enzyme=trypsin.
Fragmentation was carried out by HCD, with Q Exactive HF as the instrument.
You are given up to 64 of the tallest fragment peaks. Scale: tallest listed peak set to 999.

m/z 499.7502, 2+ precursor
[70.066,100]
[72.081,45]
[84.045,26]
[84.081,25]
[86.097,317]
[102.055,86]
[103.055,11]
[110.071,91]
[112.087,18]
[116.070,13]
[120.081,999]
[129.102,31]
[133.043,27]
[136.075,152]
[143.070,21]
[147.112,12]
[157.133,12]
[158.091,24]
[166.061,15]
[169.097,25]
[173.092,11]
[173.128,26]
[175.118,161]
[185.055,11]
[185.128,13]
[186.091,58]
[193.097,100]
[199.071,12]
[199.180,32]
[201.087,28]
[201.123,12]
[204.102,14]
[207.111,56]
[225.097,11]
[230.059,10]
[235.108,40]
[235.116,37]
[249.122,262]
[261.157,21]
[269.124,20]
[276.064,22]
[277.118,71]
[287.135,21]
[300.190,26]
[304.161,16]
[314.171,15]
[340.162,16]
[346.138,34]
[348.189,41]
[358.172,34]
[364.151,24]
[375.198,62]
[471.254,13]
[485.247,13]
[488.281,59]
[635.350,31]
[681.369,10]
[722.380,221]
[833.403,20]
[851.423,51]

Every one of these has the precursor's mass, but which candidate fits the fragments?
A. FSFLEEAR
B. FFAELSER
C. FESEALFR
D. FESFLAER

Pick D, FESFLAER.

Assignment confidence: 0.99
Marked peaks: 175.118: y1, 304.161: y2, 375.198: y3, 488.281: y4, 635.350: y5, 722.380: y6, 851.423: y7, 277.118: b2, 364.151: b3, 158.091: y1-17, 287.135: y2-17, 358.172: y3-17, 471.254: y4-17, 346.138: b3-18, 249.122: a2, 157.133: LA-28 internal, 173.092: AE-28 internal, 185.128: LA internal, 201.087: AE internal, 207.111: SF-28 internal, 235.108: SF internal, 261.157: FL internal, 314.171: LAE internal, 348.189: SFL internal, 84.045: Imm-E-18, 86.097: Imm-L/I, 102.055: Imm-E, 112.087: Imm-R-17, 120.081: Imm-F